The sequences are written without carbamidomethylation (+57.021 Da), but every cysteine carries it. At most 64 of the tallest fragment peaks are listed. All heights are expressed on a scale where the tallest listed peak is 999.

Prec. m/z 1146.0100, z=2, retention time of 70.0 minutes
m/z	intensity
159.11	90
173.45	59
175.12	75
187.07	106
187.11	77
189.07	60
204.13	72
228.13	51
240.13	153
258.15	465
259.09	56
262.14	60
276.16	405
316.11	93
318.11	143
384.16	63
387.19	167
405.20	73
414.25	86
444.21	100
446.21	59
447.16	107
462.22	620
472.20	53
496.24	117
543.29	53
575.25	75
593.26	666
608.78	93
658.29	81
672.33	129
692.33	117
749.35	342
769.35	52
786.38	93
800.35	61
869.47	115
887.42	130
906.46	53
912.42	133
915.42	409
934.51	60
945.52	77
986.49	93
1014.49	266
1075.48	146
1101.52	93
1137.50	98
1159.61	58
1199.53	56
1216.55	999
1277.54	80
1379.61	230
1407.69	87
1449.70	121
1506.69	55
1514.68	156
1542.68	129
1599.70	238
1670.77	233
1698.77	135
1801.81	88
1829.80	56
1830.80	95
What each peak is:
m/z 276.16: y2 +EK
m/z 405.20: y3 +E
m/z 462.22: y4 +G
m/z 593.26: y5 +M
m/z 692.33: y6 +V
m/z 749.35: y7 +G
m/z 912.42: y8 +Y
m/z 1075.48: y9 +Y
m/z 1277.54: y11 +SD
m/z 187.11: b2 +SV
m/z 258.15: b3 +A
m/z 414.25: b4 +R
m/z 543.29: b5 +E
m/z 672.33: b6 +E
m/z 786.38: b7 +N
m/z 915.42: b8 +E
m/z 1014.49: b9 +V
m/z 1101.52: b10 +S
m/z 1216.55: b11 +D
m/z 608.78: b11++
m/z 1379.61: b12 +Y
m/z 1542.68: b13 +Y
m/z 1599.70: b14 +G
m/z 800.35: b14++
m/z 1698.77: b15 +V
m/z 1829.80: b16 +M
m/z 387.19: y3-H2O
m/z 444.21: y4-H2O
m/z 575.25: y5-H2O
m/z 240.13: b3-H2O
m/z 769.35: b7-NH3
m/z 1199.53: b11-NH3
m/z 159.11: a2
m/z 887.42: a8
m/z 986.49: a9
m/z 1514.68: a13
m/z 1670.77: a15
m/z 1801.81: a16
m/z 1137.50: parent-NH3++
m/z 187.07: GE internal
m/z 189.07: MG internal
m/z 259.09: EE internal
m/z 316.11: GEE internal
m/z 318.11: MGE internal
m/z 384.16: YYG internal
m/z 447.16: MGEE internal
m/z 472.20: ENEV internal
m/z 1830.80: b16 M+1
Possible identities:
1) SVAREENEVSDYYGVMGEEK	99%
Chemical formula: C96H147N25O38S
Monoisotopic mass: 2290.0060 Da
Error: -0.2 ppm
Protein match: Uncharacterized protein (HMPREF0397_2094, D5RFV9)
Protein positions: 123-142
Protein's organism: Fusobacterium nucleatum

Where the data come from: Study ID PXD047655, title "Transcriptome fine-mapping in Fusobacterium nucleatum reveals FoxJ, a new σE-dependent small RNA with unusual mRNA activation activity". Origin (species): Fusobacterium nucleatum subsp. nucleatum ATCC 23726. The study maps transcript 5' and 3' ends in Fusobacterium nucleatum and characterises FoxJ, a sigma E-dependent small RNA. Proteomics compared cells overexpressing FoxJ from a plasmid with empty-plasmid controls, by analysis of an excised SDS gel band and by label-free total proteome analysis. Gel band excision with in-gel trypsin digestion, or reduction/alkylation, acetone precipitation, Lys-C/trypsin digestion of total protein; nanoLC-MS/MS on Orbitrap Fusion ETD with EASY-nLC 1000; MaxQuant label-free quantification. Sample details: strain: ATCC 23726; material: cells; genome: NZ_CP028109.1. enzyme=trypsin. Instrument = Orbitrap Fusion; fragmentation = HCD.